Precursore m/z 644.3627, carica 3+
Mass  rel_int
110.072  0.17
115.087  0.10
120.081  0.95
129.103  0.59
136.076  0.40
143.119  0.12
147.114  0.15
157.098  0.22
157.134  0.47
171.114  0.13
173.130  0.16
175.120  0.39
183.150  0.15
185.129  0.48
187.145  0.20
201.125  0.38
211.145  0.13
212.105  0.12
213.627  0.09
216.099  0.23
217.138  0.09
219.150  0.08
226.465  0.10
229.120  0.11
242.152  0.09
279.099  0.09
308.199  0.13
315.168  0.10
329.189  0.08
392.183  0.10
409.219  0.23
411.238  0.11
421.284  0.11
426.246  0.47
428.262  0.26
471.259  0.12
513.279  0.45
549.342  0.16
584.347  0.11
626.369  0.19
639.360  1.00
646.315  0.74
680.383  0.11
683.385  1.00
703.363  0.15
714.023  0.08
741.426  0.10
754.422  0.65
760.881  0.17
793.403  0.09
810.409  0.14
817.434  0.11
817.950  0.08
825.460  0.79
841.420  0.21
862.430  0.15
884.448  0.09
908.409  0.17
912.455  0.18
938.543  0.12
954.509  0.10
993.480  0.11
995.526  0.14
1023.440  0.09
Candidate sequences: {"AILPPILQMLSDPNPGVR": 0.90}
Modifications: none; Elemental formula: C87H147N23O24S; Monoisotopic mass: 1930.0710 Da; Matched intensity: 23%; Bond coverage: 6 of 17; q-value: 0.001; Residues whose order the peaks leave open: A1-I2, L3-M9, S11-D12, P13-N14, P15-V17
Interpreted peaks: a2+ (157.134), y1+ (175.120), b2+ (185.129), int. LPP (308.199), y4-NH3+ (411.238), int. ILPP (421.284), y4+ (428.262), int. PPILQ (549.342), y6+ (639.360), int. PPILQM (680.383), y8+ (841.420), y9+ (954.509)

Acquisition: Proteins were cut into peptides with trypsin. Tandem mass spectra were obtained by HCD.